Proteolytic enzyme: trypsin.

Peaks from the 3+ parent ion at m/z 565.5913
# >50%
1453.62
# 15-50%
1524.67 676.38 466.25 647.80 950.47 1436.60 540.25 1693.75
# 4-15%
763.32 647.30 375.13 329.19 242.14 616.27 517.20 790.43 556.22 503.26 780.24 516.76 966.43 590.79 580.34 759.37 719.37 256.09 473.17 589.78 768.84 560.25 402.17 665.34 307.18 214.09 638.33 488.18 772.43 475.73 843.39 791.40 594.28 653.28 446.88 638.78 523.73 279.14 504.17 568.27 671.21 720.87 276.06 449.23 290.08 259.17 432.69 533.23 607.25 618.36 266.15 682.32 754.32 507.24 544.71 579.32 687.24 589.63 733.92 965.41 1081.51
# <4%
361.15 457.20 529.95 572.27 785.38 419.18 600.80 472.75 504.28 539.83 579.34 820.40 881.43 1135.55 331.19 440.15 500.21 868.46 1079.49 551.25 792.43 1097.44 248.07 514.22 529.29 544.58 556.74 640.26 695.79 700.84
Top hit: (cam)-IAC(cam)DVEC(cam)NPLHGPR 0.85 or other 0.15
PTMs: carbamidomethylation on the N-terminus, carbamidomethylation on C3 and carbamidomethylation on C7
Chemical formula: C69H111N23O23S2
Mass error: -8.5 ppm
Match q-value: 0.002
Fragment annotation:
m/z 1453.62: y12
m/z 1524.67: y13
m/z 676.38: y6
m/z 466.25: y4
m/z 950.47: y8
m/z 1436.60: y12-NH3
m/z 540.25: y9^2
m/z 647.30: y11^2
m/z 375.13: int. C(cam)DV
m/z 329.19: y3
m/z 242.14: b2
m/z 616.27: b5
m/z 517.20: b4
m/z 790.43: y7
m/z 589.78: y10^2
m/z 402.17: b3
m/z 475.73: y8^2
m/z 638.78: y11-NH3^2
m/z 504.17: int. C(cam)DVE
m/z 276.06: int. C(cam)D
m/z 449.23: y4-NH3
m/z 290.08: int. EC(cam)
m/z 754.32: y13-NH3^2
m/z 579.34: y5
m/z 1079.49: y9